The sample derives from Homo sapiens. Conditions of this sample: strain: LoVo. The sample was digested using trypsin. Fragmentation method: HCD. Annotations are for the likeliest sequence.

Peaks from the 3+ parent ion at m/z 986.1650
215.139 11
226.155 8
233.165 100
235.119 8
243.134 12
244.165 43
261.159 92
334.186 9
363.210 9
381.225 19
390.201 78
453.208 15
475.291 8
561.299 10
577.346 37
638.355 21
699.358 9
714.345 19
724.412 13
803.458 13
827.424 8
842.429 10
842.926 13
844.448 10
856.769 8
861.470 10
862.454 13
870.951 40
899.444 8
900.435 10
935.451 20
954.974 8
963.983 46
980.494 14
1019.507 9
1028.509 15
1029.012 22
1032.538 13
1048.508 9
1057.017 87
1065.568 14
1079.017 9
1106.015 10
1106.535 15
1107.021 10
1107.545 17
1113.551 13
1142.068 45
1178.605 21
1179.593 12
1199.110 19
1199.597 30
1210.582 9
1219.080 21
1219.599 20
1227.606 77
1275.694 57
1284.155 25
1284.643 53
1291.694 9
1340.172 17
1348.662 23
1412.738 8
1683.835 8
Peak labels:
y2 +PK: 244.165
y3 +H: 381.225
y5 +PV: 577.346
y6 +F: 724.412
y7 +H: 861.470
y9 +GF: 1065.568
y11 +PL: 1275.694
y11++: 638.355
y12 +H: 1412.738
y15++ +PSS: 842.429
y16++ +G: 870.951
y18++ +GE: 963.983
y19++ +E: 1028.509
y20++ +G: 1057.017
y21++ +L: 1113.551
y22++ +G: 1142.068
y24++ +GN: 1227.606
y25++ +L: 1284.155
y26++ +E: 1348.662
y26+++: 899.444
b2 +FL: 261.159
b3 +E: 390.201
b8: 844.448
b21++: 1048.508
y2-H2O: 226.155
y18-H2O++: 954.974
y19-H2O++: 1019.507
y24-NH3++: 1219.080
b7-NH3: 714.345
b8-NH3: 827.424
a2: 233.165
parent-NH3+++: 980.494
internal LE-CO: 215.139
internal HP: 235.119
internal LE: 243.134
internal PVH: 334.186
internal PLGFHF: 699.358
y15++ iso1: 842.926
y19++ iso1: 1029.012
Interpretation: FLELGNGLGEGEGPSSHPLGFHFPVHPK
Posterior probability: 99%
Modified residues: none | Calculated monoisotopic mass: 2955.4668 Da | Intensity explained: 74% | Source protein: Zinc finger protein 316 (ZNF316, A6NFI3) | Organism: Homo sapiens | Precursor neutral mass: 2955.473 Da